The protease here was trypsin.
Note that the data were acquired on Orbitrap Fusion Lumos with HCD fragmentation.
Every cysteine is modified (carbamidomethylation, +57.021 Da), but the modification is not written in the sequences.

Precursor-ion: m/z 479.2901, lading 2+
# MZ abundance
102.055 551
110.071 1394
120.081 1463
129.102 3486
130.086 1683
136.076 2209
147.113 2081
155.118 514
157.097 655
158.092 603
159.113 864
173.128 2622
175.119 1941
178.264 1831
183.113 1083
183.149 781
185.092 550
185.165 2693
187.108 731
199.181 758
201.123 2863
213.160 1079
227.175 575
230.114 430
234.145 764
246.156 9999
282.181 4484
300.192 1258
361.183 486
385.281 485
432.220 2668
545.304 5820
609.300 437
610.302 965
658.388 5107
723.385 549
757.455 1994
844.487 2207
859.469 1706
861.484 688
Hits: {"LSVILADAR": "confident, 99%"}
PTMs: none | Elemental formula: C42H76N12O13 | Precursor error: +0.2 ppm | Matched intensity: 68% | Bonds covered: 8 of 8 | Order taken from the database: none
Matched peaks: 158.092: y1-NH3, 159.113: SV-CO internal, 173.128: a2, 175.119: y1, 183.113: b2-H2O, 185.165: VI-CO internal, 187.108: SV internal, 199.181: IL-CO internal, 201.123: b2, 213.160: VI internal, 227.175: IL internal, 246.156: y2, 282.181: b3-H2O, 300.192: b3, 361.183: y3, 432.220: y4, 545.304: y5, 658.388: y6, 757.455: y7, 844.487: y8